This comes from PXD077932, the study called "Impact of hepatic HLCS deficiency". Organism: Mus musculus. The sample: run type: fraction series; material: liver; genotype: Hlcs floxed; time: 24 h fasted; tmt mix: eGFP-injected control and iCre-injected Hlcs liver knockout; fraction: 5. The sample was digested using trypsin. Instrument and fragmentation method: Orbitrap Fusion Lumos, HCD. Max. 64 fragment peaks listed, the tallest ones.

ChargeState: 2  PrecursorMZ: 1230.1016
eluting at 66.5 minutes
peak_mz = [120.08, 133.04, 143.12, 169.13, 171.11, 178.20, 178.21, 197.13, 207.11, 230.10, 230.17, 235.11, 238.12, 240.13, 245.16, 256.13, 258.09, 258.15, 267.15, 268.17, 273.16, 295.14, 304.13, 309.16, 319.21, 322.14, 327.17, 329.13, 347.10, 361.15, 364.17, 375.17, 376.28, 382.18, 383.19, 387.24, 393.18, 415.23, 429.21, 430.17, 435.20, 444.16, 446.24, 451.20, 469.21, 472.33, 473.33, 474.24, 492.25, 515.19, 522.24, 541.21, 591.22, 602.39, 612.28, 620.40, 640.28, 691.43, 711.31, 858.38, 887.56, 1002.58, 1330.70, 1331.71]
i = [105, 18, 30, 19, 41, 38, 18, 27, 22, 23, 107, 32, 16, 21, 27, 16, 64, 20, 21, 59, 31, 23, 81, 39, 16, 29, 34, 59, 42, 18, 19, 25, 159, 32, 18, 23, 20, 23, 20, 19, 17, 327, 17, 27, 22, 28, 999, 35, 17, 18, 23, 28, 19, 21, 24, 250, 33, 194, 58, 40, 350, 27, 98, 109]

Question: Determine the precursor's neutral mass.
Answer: Applying (m/z − 1.00728) × 2 yields 2458.189 Da.

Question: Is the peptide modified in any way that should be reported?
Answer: Yes, it carries carbamidomethylation on C10, carbamidomethylation on C13 and a TMT 6/10/11-plex tag on K21.

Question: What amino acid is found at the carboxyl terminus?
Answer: Lysine, i.e. K.

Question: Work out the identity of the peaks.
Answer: y1 (376.28), y2 (473.33), y3 (620.40), y4 (691.43), y6 (887.56), y7 (1002.58), y10 (1330.70), b2 (171.11), b3 (258.15), b5 (492.25), y3-18 (602.39), b3-18 (240.13), b4-18 (327.17), b5-18 (474.24), a2 (143.12), internal VP-28 (169.13), internal VP (197.13), internal SF-28 (207.11), internal PC[+57.0215]-28 (230.10), internal SF (235.11), internal PC[+57.0215] (258.09), internal FF-28 (267.15), internal PVA (268.17), internal FF (295.14), internal SSF-18 (304.13), internal SSF (322.14), internal PC[+57.0215]A (329.13), internal C[+57.0215]AD (347.10), internal SFF-18 (364.17), internal SFF (382.18), internal ADPV (383.19), internal PVAF (415.23), internal PC[+57.0215]AD (444.16), internal SSFF (469.21), internal PC[+57.0215]ADP (541.21), internal PC[+57.0215]ADPV (640.28), F immonium (120.08), C(cam) immonium (133.04), cleaved tag (230.17), y10 isotope (1331.71)

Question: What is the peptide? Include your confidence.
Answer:
1. AVSSFFSGSC[+57.0215]VPC[+57.0215]ADPVAFPK[+229.1629]	almost certain, 99%

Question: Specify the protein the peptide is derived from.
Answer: Serotransferrin (Tf, Q921I1), residues 168 to 188 (shared; other genes: 1).

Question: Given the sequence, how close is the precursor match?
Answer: The m/z should be 1230.1005 in theory, so the error is +0.9 ppm.

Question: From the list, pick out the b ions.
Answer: b2, b3 and b5.